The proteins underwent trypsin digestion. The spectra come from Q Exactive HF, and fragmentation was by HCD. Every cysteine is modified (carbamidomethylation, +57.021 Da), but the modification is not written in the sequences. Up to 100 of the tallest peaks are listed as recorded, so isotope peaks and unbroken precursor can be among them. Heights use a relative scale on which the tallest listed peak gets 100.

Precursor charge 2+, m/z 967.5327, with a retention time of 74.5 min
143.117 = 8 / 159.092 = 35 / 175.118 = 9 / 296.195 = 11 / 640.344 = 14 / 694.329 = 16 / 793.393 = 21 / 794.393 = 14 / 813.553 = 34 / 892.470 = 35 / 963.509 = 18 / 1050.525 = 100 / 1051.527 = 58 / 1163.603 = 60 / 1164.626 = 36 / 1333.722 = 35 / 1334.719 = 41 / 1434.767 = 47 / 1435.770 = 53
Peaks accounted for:
  159.09 Imm-W
  175.12 y1
  296.20 b3-H2O
  640.34 b6-H2O
  694.33 y5
  793.39 y6
  794.39 y6+i
  892.47 y7
  963.51 y8
  1050.53 y9
  1051.53 y9+i
  1163.60 y10
  1333.72 y12
  1334.72 y12+i
  1434.77 y13
  1435.77 y13+i
Possible peptides:
#1 LSLWTGLLSAVVYNQNR (99%)
Modifications: none
Elemental formula: C88H140N24O25
Calculated monoisotopic mass: 1933.0421 Da
Mass error: +4.5 ppm
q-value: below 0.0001
Neutral mass: 1933.051 Da